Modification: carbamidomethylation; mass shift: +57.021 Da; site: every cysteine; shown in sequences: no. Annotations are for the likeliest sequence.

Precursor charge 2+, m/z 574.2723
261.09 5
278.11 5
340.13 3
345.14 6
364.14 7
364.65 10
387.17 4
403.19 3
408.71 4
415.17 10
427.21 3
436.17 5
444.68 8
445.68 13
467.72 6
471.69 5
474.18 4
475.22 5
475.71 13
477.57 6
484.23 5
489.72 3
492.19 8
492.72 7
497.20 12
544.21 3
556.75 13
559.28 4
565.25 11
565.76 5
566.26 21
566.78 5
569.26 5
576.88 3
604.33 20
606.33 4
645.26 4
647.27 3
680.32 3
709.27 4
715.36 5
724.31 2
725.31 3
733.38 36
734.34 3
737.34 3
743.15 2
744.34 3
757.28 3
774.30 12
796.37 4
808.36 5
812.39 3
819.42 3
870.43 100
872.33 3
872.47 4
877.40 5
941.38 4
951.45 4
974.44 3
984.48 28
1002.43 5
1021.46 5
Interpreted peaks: 261.09 -> b2-NH3, 278.11 -> b2, 345.14 -> TEN internal, 387.17 -> a3, 415.17 -> b3, 427.21 -> y7-NH3++, 436.17 -> b7-NH3++, 444.68 -> b7++, 484.23 -> y8-NH3++, 544.21 -> b4, 565.76 -> p-NH3++, 604.33 -> y5, 645.26 -> b5, 715.36 -> y6-H2O, 757.28 -> b6-NH3, 774.30 -> b6, 870.43 -> y7, 984.48 -> y8
Candidate peptides:
  YNHETENLK	0.99
Modified residues: none; Chemical formula: C49H74N14O18; Theoretical neutral mass: 1146.5306 Da; Error: -0.4 ppm; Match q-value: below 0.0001; Species: Flavobacterium johnsoniae; Precursor neutral mass: 1146.530 Da; Order taken from the database: L8-K9

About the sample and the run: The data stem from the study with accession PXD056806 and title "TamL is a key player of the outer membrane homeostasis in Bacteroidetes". Sample source (organism): Flavobacterium johnsoniae. Conditions of this sample: medium: CYE medium. The peptides result from digestion with trypsin. The measurements were made on timsTOF Pro.